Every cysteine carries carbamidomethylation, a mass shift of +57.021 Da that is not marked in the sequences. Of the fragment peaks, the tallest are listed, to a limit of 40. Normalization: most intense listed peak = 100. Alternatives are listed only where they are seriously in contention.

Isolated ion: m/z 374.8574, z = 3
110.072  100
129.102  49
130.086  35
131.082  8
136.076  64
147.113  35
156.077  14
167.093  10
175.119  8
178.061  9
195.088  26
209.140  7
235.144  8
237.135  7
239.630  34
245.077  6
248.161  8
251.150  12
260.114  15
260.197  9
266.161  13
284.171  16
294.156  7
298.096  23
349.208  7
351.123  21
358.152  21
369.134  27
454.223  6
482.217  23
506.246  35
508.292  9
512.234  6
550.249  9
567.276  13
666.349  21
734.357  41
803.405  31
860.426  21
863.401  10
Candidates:
#1 VYGHVW(diox)TTK [0.90]
Modified residues: dioxidation on W6
Chemical formula: C52H75N13O15
Calculated monoisotopic mass: 1121.5506 Da
Mass error: -0.2 ppm
Explained intensity: 58%
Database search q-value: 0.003
Peak annotations: 110.07 imm(H); 129.10 y1-H2O+; 130.09 y1-NH3+; 136.08 imm(Y); 147.11 y1+; 167.09 internal GH-CO; 195.09 internal GH; 209.14 internal HV-CO; 235.14 a2+; 237.14 internal HV; 248.16 y2+; 294.16 internal GHV; 349.21 y3+; 358.15 internal YGH; 550.25 y4-NH3+; 567.28 y4+; 666.35 y5+; 803.41 y6+; 860.43 y7+

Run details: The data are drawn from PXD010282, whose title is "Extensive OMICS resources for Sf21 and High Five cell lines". Species listed for the study: Spodoptera frugiperda and Trichoplusia ni. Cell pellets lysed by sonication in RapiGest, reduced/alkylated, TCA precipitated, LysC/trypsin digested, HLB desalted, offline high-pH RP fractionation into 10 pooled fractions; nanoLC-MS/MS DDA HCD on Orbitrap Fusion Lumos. Recorded for this sample: strain: Sf21; material: cells; extract: tryptic peptides, high pH reversed-phase prefractionated; method: MaxQuant Andromeda peak list, HCD FTMS. Proteolysis was carried out with trypsin. Peaks come from MaxQuant's processed lists, in which most multiply charged fragments are given as 1+.